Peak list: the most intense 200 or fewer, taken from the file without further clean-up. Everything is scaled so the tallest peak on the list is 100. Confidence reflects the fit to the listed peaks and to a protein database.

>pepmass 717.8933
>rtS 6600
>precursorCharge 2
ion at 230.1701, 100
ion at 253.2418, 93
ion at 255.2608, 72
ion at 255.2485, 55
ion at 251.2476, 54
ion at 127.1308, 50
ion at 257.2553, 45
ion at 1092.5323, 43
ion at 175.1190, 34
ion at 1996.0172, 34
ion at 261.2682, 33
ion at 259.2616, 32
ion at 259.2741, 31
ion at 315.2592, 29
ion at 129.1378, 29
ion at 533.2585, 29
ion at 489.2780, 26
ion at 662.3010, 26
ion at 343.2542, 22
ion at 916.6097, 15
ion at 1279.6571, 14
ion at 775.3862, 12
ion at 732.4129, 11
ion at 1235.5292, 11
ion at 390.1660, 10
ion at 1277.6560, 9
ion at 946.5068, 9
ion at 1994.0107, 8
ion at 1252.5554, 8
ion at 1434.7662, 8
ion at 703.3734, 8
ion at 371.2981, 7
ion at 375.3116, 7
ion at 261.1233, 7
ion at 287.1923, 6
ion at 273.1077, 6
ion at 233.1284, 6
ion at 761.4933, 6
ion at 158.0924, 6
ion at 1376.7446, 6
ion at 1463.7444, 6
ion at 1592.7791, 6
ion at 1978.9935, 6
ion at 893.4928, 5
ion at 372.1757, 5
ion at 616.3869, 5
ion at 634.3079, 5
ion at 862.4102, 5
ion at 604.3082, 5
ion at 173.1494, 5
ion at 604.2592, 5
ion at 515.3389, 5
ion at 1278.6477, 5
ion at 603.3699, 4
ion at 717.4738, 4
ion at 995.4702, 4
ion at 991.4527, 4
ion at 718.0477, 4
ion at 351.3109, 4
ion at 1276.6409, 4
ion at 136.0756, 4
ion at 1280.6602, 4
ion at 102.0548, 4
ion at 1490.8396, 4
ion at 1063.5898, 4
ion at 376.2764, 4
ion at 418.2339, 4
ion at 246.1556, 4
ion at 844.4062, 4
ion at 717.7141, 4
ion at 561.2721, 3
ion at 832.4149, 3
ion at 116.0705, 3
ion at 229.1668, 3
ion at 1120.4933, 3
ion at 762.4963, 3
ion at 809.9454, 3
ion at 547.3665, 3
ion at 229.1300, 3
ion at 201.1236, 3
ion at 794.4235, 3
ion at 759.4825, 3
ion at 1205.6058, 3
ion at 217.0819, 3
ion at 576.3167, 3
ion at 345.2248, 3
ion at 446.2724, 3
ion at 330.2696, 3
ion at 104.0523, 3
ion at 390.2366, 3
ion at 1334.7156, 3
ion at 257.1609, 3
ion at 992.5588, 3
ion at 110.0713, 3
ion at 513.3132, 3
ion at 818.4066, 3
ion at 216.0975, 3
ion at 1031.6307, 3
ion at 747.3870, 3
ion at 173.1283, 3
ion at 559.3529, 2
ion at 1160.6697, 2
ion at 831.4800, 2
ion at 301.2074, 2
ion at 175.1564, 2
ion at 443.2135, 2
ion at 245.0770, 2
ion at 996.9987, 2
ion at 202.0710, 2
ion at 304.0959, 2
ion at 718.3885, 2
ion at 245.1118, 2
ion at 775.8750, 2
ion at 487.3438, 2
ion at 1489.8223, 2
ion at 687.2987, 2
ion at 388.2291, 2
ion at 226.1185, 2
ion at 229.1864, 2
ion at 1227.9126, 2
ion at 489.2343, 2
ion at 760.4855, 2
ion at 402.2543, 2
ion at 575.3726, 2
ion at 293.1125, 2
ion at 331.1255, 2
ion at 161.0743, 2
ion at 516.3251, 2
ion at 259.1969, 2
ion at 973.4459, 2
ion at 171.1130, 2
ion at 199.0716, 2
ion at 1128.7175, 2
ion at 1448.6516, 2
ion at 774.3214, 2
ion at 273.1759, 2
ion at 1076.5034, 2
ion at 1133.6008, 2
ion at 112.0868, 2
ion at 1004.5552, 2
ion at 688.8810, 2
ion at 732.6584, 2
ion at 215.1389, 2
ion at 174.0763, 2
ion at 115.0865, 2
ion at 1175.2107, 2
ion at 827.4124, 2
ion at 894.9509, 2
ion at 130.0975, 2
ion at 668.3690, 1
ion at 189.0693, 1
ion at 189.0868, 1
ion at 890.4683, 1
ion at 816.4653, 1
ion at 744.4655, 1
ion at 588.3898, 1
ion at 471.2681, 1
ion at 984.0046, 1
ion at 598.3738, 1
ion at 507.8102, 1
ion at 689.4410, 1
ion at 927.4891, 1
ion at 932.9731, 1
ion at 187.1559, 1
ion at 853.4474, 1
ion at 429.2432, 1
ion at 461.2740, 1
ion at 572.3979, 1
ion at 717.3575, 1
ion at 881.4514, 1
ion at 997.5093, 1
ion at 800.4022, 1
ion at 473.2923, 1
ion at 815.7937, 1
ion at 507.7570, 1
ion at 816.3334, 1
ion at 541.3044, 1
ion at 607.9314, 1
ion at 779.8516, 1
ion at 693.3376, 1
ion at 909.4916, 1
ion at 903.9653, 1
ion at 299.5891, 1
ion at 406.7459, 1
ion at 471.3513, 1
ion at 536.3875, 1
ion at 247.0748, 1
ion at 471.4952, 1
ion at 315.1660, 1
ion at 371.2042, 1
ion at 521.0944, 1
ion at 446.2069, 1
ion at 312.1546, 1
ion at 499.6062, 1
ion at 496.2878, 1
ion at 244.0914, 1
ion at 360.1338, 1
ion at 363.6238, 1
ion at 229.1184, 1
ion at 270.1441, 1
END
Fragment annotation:
y1: 175.1190
y3: 388.2291
y4: 489.2780
y5: 604.3082
y6: 703.3734
y7: 832.4149
y8: 995.4702
y9: 1092.5323
b1: 343.2542
b3: 603.3699
b4: 732.4129
b5: 831.4800
b6: 946.5068
y1-NH3: 158.0924
y2-NH3: 257.1609
y3-NH3: 371.2042
y4-H2O: 471.2681
y8-H2O 2+: 489.2343
a1: 315.2592
a3: 575.3726
imm. E: 102.0548
imm. R-NH3: 112.0868
imm. Y: 136.0756
cleaved tag: 230.1701
tag reporter: 127.1308
tag reporter: 129.1378
Peptide call: (tmt)-LPYEVDTNVR (99%)
PTMs: a TMT 6/10/11-plex tag on the N-terminus | Formula: C61[13C]4H104N15[15N]O20 | Monoisotopic mass: 1433.7717 Da | Share of listed intensity explained: 29% | Cleavages seen: 8 of 9 | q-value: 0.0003

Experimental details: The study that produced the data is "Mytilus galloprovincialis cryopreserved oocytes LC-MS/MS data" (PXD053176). The sample was prepared from Mytilus galloprovincialis. Sample details: material: oocytes; multiplexed conditions: seawater control, DMSO 1.5 M, ethylene glycol 1.5 M, each cryoprotectant with flash freezing or monitored slow freezing; fraction: 3. Enzyme: trypsin. Instrument of acquisition: LTQ Orbitrap Elite.